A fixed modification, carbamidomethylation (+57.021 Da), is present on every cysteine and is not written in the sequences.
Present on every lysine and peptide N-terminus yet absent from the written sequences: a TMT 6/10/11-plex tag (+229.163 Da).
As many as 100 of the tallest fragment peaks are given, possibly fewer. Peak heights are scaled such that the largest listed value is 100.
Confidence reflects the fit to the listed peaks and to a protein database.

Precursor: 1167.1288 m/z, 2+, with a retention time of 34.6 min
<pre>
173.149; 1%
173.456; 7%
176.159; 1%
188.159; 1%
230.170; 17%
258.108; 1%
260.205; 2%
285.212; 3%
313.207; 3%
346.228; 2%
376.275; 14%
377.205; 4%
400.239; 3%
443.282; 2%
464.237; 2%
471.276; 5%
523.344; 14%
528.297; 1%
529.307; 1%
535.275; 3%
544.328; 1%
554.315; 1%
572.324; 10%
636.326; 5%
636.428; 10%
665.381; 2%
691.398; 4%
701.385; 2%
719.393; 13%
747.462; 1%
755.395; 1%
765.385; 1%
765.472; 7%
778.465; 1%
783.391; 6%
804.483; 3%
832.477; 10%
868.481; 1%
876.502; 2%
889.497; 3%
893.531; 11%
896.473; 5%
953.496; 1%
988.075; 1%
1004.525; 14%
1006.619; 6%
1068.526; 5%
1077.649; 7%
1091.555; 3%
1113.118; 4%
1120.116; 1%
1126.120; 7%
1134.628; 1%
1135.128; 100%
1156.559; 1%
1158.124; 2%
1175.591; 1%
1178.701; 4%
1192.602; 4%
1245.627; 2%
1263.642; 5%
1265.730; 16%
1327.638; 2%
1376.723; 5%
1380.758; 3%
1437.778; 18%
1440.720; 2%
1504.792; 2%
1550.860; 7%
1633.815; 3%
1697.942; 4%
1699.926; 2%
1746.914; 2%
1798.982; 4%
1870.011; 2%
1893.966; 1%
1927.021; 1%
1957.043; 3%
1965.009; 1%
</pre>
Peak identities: 1135.128 parent-CH4SO(2+), 1437.778 y11, 230.170 intact tag, 1265.730 y9, 376.275 y1, 523.344 y2, 1004.525 b8-CH4SO, 719.393 y11(2+), 893.531 y5, 636.428 y3, 832.477 b6-CH4SO, 572.324 b4-CH4SO, 765.472 y4, 1077.649 y7, 1550.860 y12, 783.391 b5, 1006.619 y6, 471.276 b3-CH4SO, 1068.526 b8, 896.473 b6, 636.326 b4, 1263.642 b11-CH4SO, 1376.723 b12-CH4SO, 1697.942 y13, 1178.701 y8, 1798.982 y14, 377.205 b1, 1192.602 b10-CH4SO, 400.239 b2-CH4SO, 535.275 b3, 1091.555 b9-CH4SO, 1380.758 y10, 1957.043 y16, 889.497 b7-CH4SO, 1158.124 parent-H2O(2+), 1870.011 y15, 1440.720 b12, 1504.792 b13-CH4SO, 1327.638 b11, 1746.914 b15-CH4SO, 464.237 b2, 876.502 y5-NH3, 765.385 b5-H2O, 258.108 QE internal, 953.496 b7, 747.462 y4-H2O, 755.395 a5, 868.481 a6
Ranking:
1) M[+15.9949]SATFIGN[+0.9840]STAIQELFK, secure, 99%
Intensity explained: 85%
Observed mass: 2332.243 Da
Residues the ladder does not order: none

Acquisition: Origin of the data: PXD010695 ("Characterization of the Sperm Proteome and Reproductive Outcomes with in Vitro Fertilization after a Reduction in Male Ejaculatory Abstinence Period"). Organism: Homo sapiens. Experimental condition: material: sperm from semen; clinical group: normal. Proteolysis: trypsin. Instrument used: Orbitrap Fusion. Fragmentation used: HCD.